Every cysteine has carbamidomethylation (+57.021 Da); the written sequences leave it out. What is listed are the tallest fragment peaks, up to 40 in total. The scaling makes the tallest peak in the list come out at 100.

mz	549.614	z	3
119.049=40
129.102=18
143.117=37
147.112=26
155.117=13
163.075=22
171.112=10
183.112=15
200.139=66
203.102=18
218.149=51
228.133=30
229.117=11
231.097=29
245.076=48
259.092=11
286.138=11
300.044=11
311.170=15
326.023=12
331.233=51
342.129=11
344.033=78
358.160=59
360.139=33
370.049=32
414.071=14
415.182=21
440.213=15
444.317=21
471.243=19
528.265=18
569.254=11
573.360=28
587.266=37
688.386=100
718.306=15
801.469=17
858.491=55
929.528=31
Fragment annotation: 688.386 = y_6 | 200.139 = a_2 | 358.160 = int(LDE) | 858.491 = y_8 | 218.149 = y_2 | 331.233 = y_3 | 245.076 = int(DE) | 587.266 = b_5 | 143.117 = int(GL-CO) | 360.139 = int(TEE) | 929.528 = y_9 | 228.133 = b_2 | 231.097 = int(TE) | 573.360 = y_5 | 147.112 = y_1 | 444.317 = y_4 | 415.182 = int(GLDE) | 471.243 = int(LDEI) | 203.102 = int(TE-CO) | 129.102 = y_1-H2O | 801.469 = y_7 | 718.306 = b_6 | 311.170 = b_3-H2O | 440.213 = b_4-H2O | 286.138 = int(GLD) | 342.129 = int(TEE-H2O) | 259.092 = int(EE) | 229.117 = int(LD) | 569.254 = b_5-H2O | 171.112 = int(GL)
Best candidate: NLTEEMAGLDEIIAK
Confidence: very strong
Modifications: none
Molecular formula: C70H119N17O26S
Share of listed intensity explained: 78%
Backbone bonds with an ion: 11 of 14
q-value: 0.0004
Order not shown by the fragments: N1-L2, T3-E5

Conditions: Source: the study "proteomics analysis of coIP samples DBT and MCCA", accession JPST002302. The sample originates from Mus musculus. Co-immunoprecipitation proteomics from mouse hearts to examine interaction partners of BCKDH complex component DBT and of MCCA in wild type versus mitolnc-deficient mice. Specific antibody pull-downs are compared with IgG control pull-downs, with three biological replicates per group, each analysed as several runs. Digest: trypsin. Acquisition details: instrument Q Exactive, fragmentation HCD.